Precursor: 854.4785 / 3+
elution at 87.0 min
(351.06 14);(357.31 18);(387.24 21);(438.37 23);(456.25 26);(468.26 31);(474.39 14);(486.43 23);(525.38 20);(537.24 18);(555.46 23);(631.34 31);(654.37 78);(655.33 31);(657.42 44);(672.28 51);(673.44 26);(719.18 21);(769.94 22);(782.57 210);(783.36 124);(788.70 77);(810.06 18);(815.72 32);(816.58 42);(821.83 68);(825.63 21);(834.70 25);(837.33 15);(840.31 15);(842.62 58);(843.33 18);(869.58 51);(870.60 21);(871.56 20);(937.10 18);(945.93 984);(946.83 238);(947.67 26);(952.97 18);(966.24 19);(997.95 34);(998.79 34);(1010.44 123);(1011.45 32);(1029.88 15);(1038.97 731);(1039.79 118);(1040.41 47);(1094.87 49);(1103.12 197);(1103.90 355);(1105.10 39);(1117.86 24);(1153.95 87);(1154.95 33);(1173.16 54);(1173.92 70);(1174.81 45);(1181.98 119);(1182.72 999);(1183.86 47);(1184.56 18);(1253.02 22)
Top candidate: VVGTEGEPNLEAIAALKPDLIIGNK (near certain)
Modifications: none
Molecular formula: C114H193N29O37
Calculated mass: 2560.4112 Da
Matched intensity: 47%
From protein: Iron complex transport system substrate-binding protein (HNR31_001983, A0A7V9Z6Y2)
Protein positions: 106-130
Organism: Thermaerobacillus caldiproteolyticus
Neutral mass: 2560.414 Da
Ion assignments: y(18)^2 (945.93) | y(20)^2 (1038.97) | y(23)-18^3 or b(16)^2 (782.57) | y(21)^2 (1103.12) | y(19)^2 (1010.44) | y(11) or y(23)^2 (1181.98) | y(22)^2 (1153.95) | b(7)-18 (654.37) | y(8) (869.58) | b(7) (672.28) | y(6) (657.42) | b(5)-18 (468.26) | b(7) M+1 (673.44) | b(5) (486.43) | y(8) M+1 (870.60) | y(14)^2 (719.18) | b(6)-18 (525.38)

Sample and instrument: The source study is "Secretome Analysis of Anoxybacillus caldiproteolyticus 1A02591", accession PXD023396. In terms of species, the sample is from Thermaerobacillus caldiproteolyticus. Culture supernatant after 12 h at 55°C in casein medium; proteins precipitated with TCA/acetone, denatured in guanidine-HCl, reduced, alkylated, trypsin digested, ZipTip C18 desalted; LC-MS/MS on LTQ Orbitrap Elite. The sample: strain: 1A02591; material: culture supernatant (secretome); medium: casein medium (0.3% casein, 0.2% yeast extract, artificial seawater, pH 7.5); time: 12 h growth at 55°C; extract: TCA/acetone precipitated proteins, trypsin digest; genome: JAEILW000000000. Proteolysis: trypsin. Instrument: LTQ Orbitrap Elite (fragmentation by CID). Expect fragment mass errors of up to 0.5 m/z.